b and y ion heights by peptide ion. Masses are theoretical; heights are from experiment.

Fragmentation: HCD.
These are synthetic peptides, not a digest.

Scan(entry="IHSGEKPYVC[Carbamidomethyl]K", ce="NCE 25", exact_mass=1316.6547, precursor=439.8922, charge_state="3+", mass=np.array([136.075, 147.113, 251.150, 307.143, 326.674, 333.668, 338.182, 395.204, 397.715, 406.212, 490.747, 506.267, 524.246, 534.263, 569.275, 586.282, 602.793, 652.341, 666.328, 794.423, 980.487]), intensity=np.array([10, 50, 390, 90, 10, 380, 50, 10, 20, 60, 60, 20, 90, 1000, 60, 20, 250, 70, 270, 20, 10]), ion=["imm Y", "y1", "b2", "y2", "b6++", "y5++", "b3", "b4", "y6++", "y3", "y8++", "b9++", "b5", "y9++", "y4", "b10++", "y10++", "b6", "y5", "y6", "y8"])

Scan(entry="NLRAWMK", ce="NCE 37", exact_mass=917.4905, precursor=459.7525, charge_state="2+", mass=np.array([147.113, 228.134, 278.153, 321.180, 384.235, 402.731, 455.272, 464.233, 535.270, 641.352, 691.371, 772.392, 804.455]), intensity=np.array([840, 100, 190, 30, 400, 20, 520, 20, 40, 1000, 140, 230, 70]), ion=["y1", "b2", "y2", "b5++", "b3", "y6++", "b4", "y3", "y4", "b5", "y5", "b6", "y6"])

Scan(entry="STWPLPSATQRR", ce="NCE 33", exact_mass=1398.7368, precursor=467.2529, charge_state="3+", mass=np.array([175.119, 189.087, 408.228, 464.770, 513.296, 606.336, 815.448]), intensity=np.array([60, 40, 380, 100, 1000, 180, 60]), ion=["y1", "b2", "y7++", "y8++", "y9++", "y10++", "y7"])

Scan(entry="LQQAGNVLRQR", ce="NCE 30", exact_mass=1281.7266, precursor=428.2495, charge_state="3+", mass=np.array([175.119, 242.150, 303.178, 336.219, 421.751, 457.270, 521.299, 585.329]), intensity=np.array([50, 110, 20, 10, 120, 320, 1000, 230]), ion=["y1", "b2", "y2", "y5++", "y7++", "y8++", "y9++", "y10++"])

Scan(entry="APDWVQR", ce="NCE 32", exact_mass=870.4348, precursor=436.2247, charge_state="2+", mass=np.array([169.097, 175.119, 284.124, 303.178, 400.706, 402.246, 588.325, 703.352, 800.405]), intensity=np.array([100, 200, 80, 160, 610, 330, 770, 1000, 130]), ion=["b2", "y1", "b3", "y2", "y6++", "y3", "y4", "y5", "y6"])

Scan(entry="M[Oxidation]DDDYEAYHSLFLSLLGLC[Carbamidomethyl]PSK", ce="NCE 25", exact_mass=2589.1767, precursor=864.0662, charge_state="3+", mass=np.array([147.113, 234.145, 263.070, 331.198, 378.097, 387.713, 491.228, 493.124, 578.698, 604.312, 622.214, 656.187, 661.334, 678.756, 752.290, 774.418, 785.229, 786.434, 808.832, 852.348, 887.502, 903.485, 908.890, 965.432, 968.006, 974.534, 993.943, 1049.537, 1087.618, 1107.051, 1164.564, 1222.078, 1234.686, 1347.771, 1356.505, 1434.802, 1503.573]), intensity=np.array([70, 20, 190, 380, 100, 20, 250, 130, 20, 120, 150, 60, 1000, 160, 210, 610, 30, 80, 140, 210, 260, 100, 40, 100, 130, 540, 60, 180, 250, 120, 200, 90, 170, 30, 110, 70, 50]), ion=["y1", "y2", "b2", "y3", "b3", "y7++", "y4", "b4", "b9++", "y5", "b10++", "b5", "y6", "b11++", "b12++", "y7", "b6", "y14++", "b13++", "b14++", "y8", "y16++", "b15++", "b16++", "y17++", "y9", "b17++", "y18++", "y10", "y19++", "y20++", "y21++", "y11", "y12", "b11", "y13", "b12"])

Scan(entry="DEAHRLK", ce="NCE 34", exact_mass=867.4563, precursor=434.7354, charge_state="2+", mass=np.array([147.113, 245.077, 260.197, 277.182, 305.141, 312.701, 361.683, 377.222, 416.298, 453.173, 553.357, 609.274, 624.394, 722.358, 753.437]), intensity=np.array([230, 650, 80, 410, 110, 590, 20, 200, 400, 40, 800, 220, 1000, 60, 50]), ion=["y1", "b2", "y2", "y4++", "b5++", "y5++", "b6++", "y6++", "y3", "b4", "y4", "b5", "y5", "b6", "y6"])

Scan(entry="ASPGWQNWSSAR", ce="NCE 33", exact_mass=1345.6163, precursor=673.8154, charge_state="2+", mass=np.array([159.076, 175.119, 246.156, 333.188, 420.220, 499.230, 517.744, 594.781, 606.299, 638.297, 720.342, 741.331, 848.401, 1034.480, 1091.502, 1188.554]), intensity=np.array([40, 70, 30, 70, 200, 10, 40, 1000, 170, 30, 340, 10, 380, 160, 340, 110]), ion=["b2", "y1", "y2", "y3", "y4", "b5", "y8++", "y10++", "y5", "y11++", "y6", "b7", "y7", "y8", "y9", "y10"])

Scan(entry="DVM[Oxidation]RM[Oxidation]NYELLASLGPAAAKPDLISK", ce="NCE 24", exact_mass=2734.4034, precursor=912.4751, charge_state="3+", mass=np.array([555.830, 584.340, 592.757, 649.299, 672.393, 684.818, 728.334, 813.387, 1110.652, 1167.673]), intensity=np.array([600, 400, 600, 600, 200, 400, 200, 200, 1000, 800]), ion=["y11++", "y12++", "b9++", "b10++", "y6", "b11++", "b12++", "b14++", "y11", "y12"])

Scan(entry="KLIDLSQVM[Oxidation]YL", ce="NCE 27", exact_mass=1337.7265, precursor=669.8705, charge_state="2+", mass=np.array([132.102, 242.186, 295.165, 355.270, 399.740, 442.201, 449.274, 470.297, 522.792, 541.269, 583.381, 604.323, 669.328, 670.413, 756.360, 798.472, 897.540, 984.471, 1044.576, 1207.639]), intensity=np.array([50, 30, 800, 120, 40, 280, 160, 80, 370, 70, 240, 70, 20, 90, 70, 290, 590, 20, 1000, 110]), ion=["y1", "b2", "y2", "b3", "b7++", "y3", "b8++", "b4", "b9++", "y4", "b5", "b10++", "y5", "b6", "y6", "b7", "b8", "y8", "b9", "b10"])

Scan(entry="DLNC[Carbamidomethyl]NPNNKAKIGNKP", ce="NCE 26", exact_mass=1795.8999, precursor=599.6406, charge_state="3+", mass=np.array([116.071, 229.118, 244.166, 343.161, 415.230, 503.192, 528.314, 542.317, 590.844, 617.235, 647.865, 656.409, 691.846, 720.357, 727.880, 777.378, 784.902, 841.426, 1141.505]), intensity=np.array([630, 300, 30, 90, 60, 60, 70, 30, 460, 50, 300, 20, 30, 20, 680, 70, 1000, 1000, 20]), ion=["y1", "b2", "y2", "b3", "y4", "b4", "y5", "y10++", "y11++", "b5", "y12++", "y6", "b12++", "b13++", "y13++", "b14++", "y14++", "b15++", "b10"])

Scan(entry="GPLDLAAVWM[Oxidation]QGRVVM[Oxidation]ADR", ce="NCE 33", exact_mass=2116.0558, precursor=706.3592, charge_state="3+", mass=np.array([155.081, 175.119, 268.166, 361.183, 383.193, 496.277, 524.272, 567.314, 638.351, 690.829, 706.355, 740.363, 775.882, 811.401, 862.456, 867.943, 919.478, 925.456, 981.998, 1030.524]), intensity=np.array([1000, 493, 304, 29, 753, 145, 58, 87, 72, 246, 130, 232, 594, 942, 246, 391, 14, 551, 217, 29]), ion=["b2", "y1", "b3", "y3", "b4", "b5", "y9++", "b6", "b7", "y11++", "y6", "y12++", "y13++", "y14++", "y7", "y15++", "y8", "y16++", "y17++", "y18++"])